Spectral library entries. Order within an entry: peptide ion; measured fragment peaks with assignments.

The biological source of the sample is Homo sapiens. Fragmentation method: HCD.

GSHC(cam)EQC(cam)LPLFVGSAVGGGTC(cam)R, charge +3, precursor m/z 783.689
- 101.071[281] "Q immonium"
- 110.072[121] "H immonium"
- 114.862[59]
- 115.968[58]
- 120.081[350] "F immonium"
- 129.066[59]
- 133.043[106] "C(cam) immonium"
- 175.118[103] "y1"
- 183.149[356] "internal-LP-28"
- 186.111[62]
- 211.144[357] "internal-LP"
- 216.098[216] "internal-GSA"
- 219.149[92] "internal-FV-28"
- 240.096[87] "internal-EQ-18"
- 244.093[257]
- 247.143[60] "internal-FV"
- 251.149[71]
- 258.108[235] "internal-EQ"
- 261.117[73]
- 339.603[65]
- 356.192[73]
- 358.212[201] "internal-PLF"
- 369.139[75]
- 372.152[348]
- 386.165[134]
- 397.140[63]
- 472.691[83]
- 486.689[83] "b8(2+)"
- 489.705[73]
- 501.192[128]
- 518.220[87]
- 535.214[260] "b9(2+)"
- 542.270[80]
- 550.240[420] "y5"
- 571.188[79] "b5"
- 591.762[86] "b10(2+)"
- 607.261[984] "y6"
- 644.289[82]
- 689.841[64]
- 706.328[663] "y7"
- 719.363[111]
- 727.352[257]
- 777.363[283] "y8"
- 786.419[69]
- 832.441[94]
- 859.270[129] "b7"
- 864.398[262] "y9"
- 921.415[999] "y10"
- 922.430[407]
- 937.487[686]
- 972.363[521] "b8"
- 1020.480[294] "y11"
- 1048.518[232]
- 1167.541[92] "y12"
- 1168.549[110] "y12+i"
- 1182.485[103] "b10"
- 1183.509[87]
- 1194.569[84]
- 1331.605[65]
- 1377.688[90] "y14"
- 2300.072[68]
Estimated confidence: 99%